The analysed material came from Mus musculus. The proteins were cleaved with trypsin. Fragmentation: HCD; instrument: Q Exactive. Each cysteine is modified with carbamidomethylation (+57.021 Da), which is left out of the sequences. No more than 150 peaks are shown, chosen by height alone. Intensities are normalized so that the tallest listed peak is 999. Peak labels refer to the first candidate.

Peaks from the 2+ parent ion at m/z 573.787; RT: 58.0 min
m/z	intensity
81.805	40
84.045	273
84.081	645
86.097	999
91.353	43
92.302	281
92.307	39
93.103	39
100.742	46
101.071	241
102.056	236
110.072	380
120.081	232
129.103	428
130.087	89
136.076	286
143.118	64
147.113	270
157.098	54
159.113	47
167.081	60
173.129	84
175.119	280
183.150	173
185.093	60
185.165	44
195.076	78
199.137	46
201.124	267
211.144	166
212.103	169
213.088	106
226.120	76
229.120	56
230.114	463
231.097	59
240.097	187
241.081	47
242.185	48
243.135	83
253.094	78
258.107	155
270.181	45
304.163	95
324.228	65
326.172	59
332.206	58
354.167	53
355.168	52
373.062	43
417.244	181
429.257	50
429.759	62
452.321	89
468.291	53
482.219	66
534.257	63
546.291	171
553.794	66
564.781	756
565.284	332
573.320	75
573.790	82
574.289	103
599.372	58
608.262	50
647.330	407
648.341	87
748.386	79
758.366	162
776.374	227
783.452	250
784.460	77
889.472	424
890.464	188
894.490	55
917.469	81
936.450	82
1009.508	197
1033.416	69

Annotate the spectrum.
{"175.119": "y1 +R", "304.163": "y2 +E", "417.244": "y3 +L", "546.291": "y4 +E", "647.330": "y5 +T", "776.374": "y6 +E", "889.472": "y7 +L", "258.107": "b2 +QE", "758.366": "y6-H2O", "240.097": "b2-H2O", "241.081": "b2-NH3", "354.167": "b3-NH3", "482.219": "b4-H2O", "101.071": "a1", "230.114": "a2", "564.781": "precursor-H2O²⁺", "213.088": "internal-ET-H2O", "231.097": "internal-ET", "243.135": "internal-EL", "84.045": "imm(E-H2O)", "86.097": "imm(L/I)", "102.056": "imm(E)", "565.284": "precursor-H2O²⁺+i"}

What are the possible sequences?
QELETELER (confidence 0.99)

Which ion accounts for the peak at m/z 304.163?
The identity of the m/z 304.163 peak is y2: the last 2 residues (ER), charge 1+.